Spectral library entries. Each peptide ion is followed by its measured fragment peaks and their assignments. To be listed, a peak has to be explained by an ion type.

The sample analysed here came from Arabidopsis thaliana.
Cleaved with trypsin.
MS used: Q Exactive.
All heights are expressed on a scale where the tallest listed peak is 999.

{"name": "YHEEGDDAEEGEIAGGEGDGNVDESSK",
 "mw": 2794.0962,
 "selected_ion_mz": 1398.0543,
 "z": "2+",
 "mz": [234.1453, 301.1293, 321.1766, 430.1734, 432.2075, 450.2163, 559.2174, 565.2444, 731.2648, 835.3752, 846.2900, 917.3301, 1007.4242, 1046.3698, 1175.4091, 1250.5134, 1321.5450, 1361.4854, 1389.0509, 1434.6136, 1474.5547, 1545.5983, 1620.6973, 1960.7122],
 "y": [45, 335, 116, 186, 49, 246, 97, 157, 132, 418, 160, 106, 194, 158, 209, 459, 399, 287, 999, 183, 353, 348, 220, 204],
 "ann": ["y2", "b2", "y3", "b3", "y4-H2O", "y4", "b4", "y5", "b6", "y8", "b7", "b8", "y10", "b9", "b10", "y13", "y14", "b12", "parent-H2O++", "y15", "b13", "b14", "y17", "b19"]}
Confidence: 0.99

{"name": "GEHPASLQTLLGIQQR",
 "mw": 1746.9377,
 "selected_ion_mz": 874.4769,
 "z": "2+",
 "mz": [169.0972, 175.1187, 199.1803, 227.1760, 235.1190, 256.1282, 267.1074, 303.1766, 306.1193, 324.1300, 414.2077, 421.1823, 431.2360, 464.2281, 492.2172, 497.2720, 544.3201, 561.2415, 579.2512, 601.3389, 664.3449, 674.3260, 692.3354, 703.9027, 712.9169, 772.4384, 781.4444, 820.3916, 827.5108, 865.4705, 921.4420, 928.5518, 1016.5143, 1034.5240, 1039.5825, 1056.6152, 1147.6125, 1169.6979, 1256.7299, 1317.7155, 1327.7673, 1424.8204],
 "y": [13, 29, 20, 29, 38, 18, 16, 17, 192, 408, 14, 16, 59, 14, 66, 17, 16, 22, 30, 155, 19, 29, 57, 18, 244, 214, 230, 41, 47, 137, 15, 121, 19, 31, 17, 175, 66, 111, 189, 33, 115, 999],
 "ann": ["int(PA)", "y1", "int(LL-CO)", "int(LL)", "int(HP)", "int(PAS)", "int(EH)", "y2", "b3-H2O", "b3", "y3-NH3", "b4", "y3", "a5", "b5", "int(PASLQ)", "y4", "b6-H2O", "b6", "y5", "a7", "b7-H2O", "b7", "y13-H2O++", "y13++", "y14-H2O++", "y14++", "b8", "y7", "parent-H2O++", "b9", "y8", "b10-H2O", "b10", "y9-NH3", "y9", "b11", "y10", "y11", "b13", "y12", "y13"]}
Confidence: 0.99

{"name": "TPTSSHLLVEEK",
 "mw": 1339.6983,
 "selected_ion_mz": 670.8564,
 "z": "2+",
 "mz": [147.1131, 171.1123, 199.1075, 258.1444, 259.0925, 276.1570, 282.1437, 300.1574, 362.6835, 369.1778, 387.1857, 405.1985, 413.1776, 434.2488, 463.3033, 468.7640, 474.2180, 504.2666, 521.2822, 562.8004, 571.8060, 593.2604, 620.3303, 623.3104, 661.8514, 706.3498, 724.3591, 730.4310, 819.4384, 837.4438, 867.4892, 936.5118, 954.5183, 1041.5574, 1065.5608, 1142.6008, 1194.5930],
 "y": [120, 214, 172, 224, 25, 275, 51, 48, 30, 53, 199, 134, 37, 63, 27, 27, 29, 178, 103, 139, 436, 50, 999, 59, 534, 72, 168, 150, 69, 195, 237, 192, 216, 349, 236, 472, 110],
 "ann": ["y1", "a2", "b2", "y2-H2O", "int(EE)", "y2", "b3-H2O", "b3", "b7++", "b4-H2O", "b4", "y3", "int(TSSH)", "y7++", "int(HLLV)", "b9++", "b5", "y4", "y9++", "y10-H2O++", "y10++", "b6-H2O", "y11++", "int(PTSSHL)", "parent-H2O++", "b7-H2O", "b7", "y6", "b8-H2O", "b8", "y7", "b9", "y8", "y9", "b10", "y10", "b11"]}
Confidence: 0.99

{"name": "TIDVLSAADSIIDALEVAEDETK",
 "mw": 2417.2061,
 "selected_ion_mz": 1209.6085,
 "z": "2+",
 "mz": [187.1443, 215.1399, 328.1875, 330.1637, 401.2415, 411.2247, 429.2364, 492.2287, 542.3239, 621.2725, 682.3815, 692.3085, 714.3578, 791.3824, 920.4195, 955.4645, 1033.5181, 1104.5546, 1219.5679, 1332.6589, 1445.7404, 1532.7759, 1647.7998, 1718.8331, 1876.9114],
 "y": [233, 168, 186, 604, 288, 264, 557, 179, 199, 235, 220, 733, 159, 382, 431, 233, 284, 579, 444, 999, 266, 458, 790, 970, 895],
 "ann": ["a2", "b2", "int(IDV)", "b3", "a4", "b4-H2O", "b4", "y4", "b5", "y5", "b7-H2O", "y6", "y13-H2O++", "y7", "y8", "b10-H2O", "y9", "y10", "y11", "y12", "y13", "y14", "y15", "y16", "y18"]}
Confidence: 0.99